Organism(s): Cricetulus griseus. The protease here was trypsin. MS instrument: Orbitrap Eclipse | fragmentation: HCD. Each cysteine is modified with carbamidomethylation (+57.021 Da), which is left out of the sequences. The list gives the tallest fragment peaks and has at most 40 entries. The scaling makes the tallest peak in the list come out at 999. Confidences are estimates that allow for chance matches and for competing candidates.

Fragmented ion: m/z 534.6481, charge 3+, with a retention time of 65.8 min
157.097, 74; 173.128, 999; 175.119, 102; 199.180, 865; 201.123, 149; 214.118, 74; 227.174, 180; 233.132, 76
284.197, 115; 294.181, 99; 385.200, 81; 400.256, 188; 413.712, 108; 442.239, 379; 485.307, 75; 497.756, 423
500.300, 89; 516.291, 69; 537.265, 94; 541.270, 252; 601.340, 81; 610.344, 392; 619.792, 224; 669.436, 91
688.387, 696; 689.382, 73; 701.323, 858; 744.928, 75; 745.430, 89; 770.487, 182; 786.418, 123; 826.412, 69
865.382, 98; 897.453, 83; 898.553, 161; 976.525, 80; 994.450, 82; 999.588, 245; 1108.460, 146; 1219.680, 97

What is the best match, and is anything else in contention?
LIGVGYTQTLRPGVK
Certainty: firm, 99%

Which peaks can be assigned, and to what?
ion	m/z
int. GV	157.10
a2	199.18
int. GVG	214.12
b2	227.17
b3	284.20
y4	400.26
y9^2	500.30
y11-H2O^2	601.34
y11^2	610.34
y6	669.44
y13^2	688.39
y14^2	744.93
y14^2 M+1	745.43
y7	770.49
y8	898.55
y9	999.59
y11	1219.68

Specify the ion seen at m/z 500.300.
What appears at m/z 500.300 is y9^2, namely the last 9 residues (TQTLRPGVK), charge 2+.

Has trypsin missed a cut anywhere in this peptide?
None.